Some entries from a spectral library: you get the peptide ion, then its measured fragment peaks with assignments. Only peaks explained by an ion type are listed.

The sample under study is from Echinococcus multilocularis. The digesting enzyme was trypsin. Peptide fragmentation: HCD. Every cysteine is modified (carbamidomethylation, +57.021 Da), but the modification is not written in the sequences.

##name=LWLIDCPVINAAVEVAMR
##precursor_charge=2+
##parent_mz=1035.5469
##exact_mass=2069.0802
m/z;интенсивность;отнесение
159.091;0.07;imm. W
169.133;0.06;int PV-CO
175.119;0.10;y1
197.128;0.09;int PV
199.180;0.09;int LI-CO
227.175;0.06;int LI
272.176;0.28;a2
276.064;0.04;int DC
300.170;1.00;b2
342.201;0.05;int LID
357.157;0.05;int CPV
377.197;0.07;y3
389.149;0.09;int IDC
413.254;0.32;b3
476.265;0.10;y4
528.284;0.04;y10-H2O++
605.306;0.08;y5
704.374;0.06;y6
775.410;0.09;y7
846.449;0.11;y8
960.492;0.28;y9
1073.575;0.19;y10
1172.644;0.06;y11
1269.696;0.68;y12
1429.723;0.22;y13
1544.756;0.27;y14
1657.840;0.10;y15
//
Estimated confidence: 0.99

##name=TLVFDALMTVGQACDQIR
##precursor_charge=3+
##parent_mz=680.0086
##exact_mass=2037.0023
m/z;интенсивность;отнесение
173.129;0.18;int TV-CO
175.119;0.54;y1
186.087;0.14;int GQ
187.144;1.00;a2
201.123;0.17;int TV
215.139;0.69;b2
288.202;0.15;y2
334.139;0.14;int FDA
416.261;0.24;y3
531.291;0.16;y4
629.333;0.15;b6-H2O
691.318;0.37;y5
762.355;0.44;y6
890.409;0.15;y7
947.437;0.82;y8
1046.508;0.18;y9
1147.556;0.18;y10
//
Estimated confidence: 0.99